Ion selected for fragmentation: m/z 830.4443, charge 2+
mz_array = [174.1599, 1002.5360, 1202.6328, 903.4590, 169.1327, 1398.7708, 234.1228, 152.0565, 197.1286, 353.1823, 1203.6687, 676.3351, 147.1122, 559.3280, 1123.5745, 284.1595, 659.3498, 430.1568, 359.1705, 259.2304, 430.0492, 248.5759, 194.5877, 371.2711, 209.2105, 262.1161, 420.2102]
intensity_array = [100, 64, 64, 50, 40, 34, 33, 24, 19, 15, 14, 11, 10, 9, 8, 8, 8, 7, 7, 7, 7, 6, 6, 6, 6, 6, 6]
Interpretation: NFPVSIVNIQSTGQR (confidence 0.90)
Mods: none; Calculated monoisotopic mass: 1658.8740 Da; Explained intensity: 58%; Cleavages seen: 6 of 14; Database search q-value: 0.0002; Species: Caenorhabditis elegans; Precursor neutral mass: 1658.874 Da; Residues the ladder does not order: N1-F2, S5-I6, N8-I9, Q10-R15
What each peak is:
- 169.1327: PV-CO internal
- 197.1286: PV internal
- 234.1228: a2
- 262.1161: b2
- 284.1595: PVS internal
- 359.1705: b3
- 676.3351: y6
- 903.4590: y8
- 1002.5360: y9
- 1202.6328: y11
- 1398.7708: y13

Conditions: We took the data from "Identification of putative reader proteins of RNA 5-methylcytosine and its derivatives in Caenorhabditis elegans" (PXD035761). The sample was obtained from Caenorhabditis elegans. RNA pulldown study to find proteins that read 5-methylcytosine (m5C) and its oxidised derivatives (hm5C, hm5Cm, f5C) in C. elegans. Biotinylated RNA baits carrying modified cytosines in single-strand, double-strand and loop contexts were incubated with whole-worm lysates from gravid adults, with beads-only and unmodified-C baits as controls, in biological triplicate. Recorded for this sample: material: whole worm lysate, RNA bait pulldown; time: gravid adult; medium: NGM plates with E. coli HB101. The proteins were cleaved with trypsin. MS/MS acquired on Q Exactive. Fragment m/z values are singly charged equivalents where a charge could be assigned, and as recorded otherwise.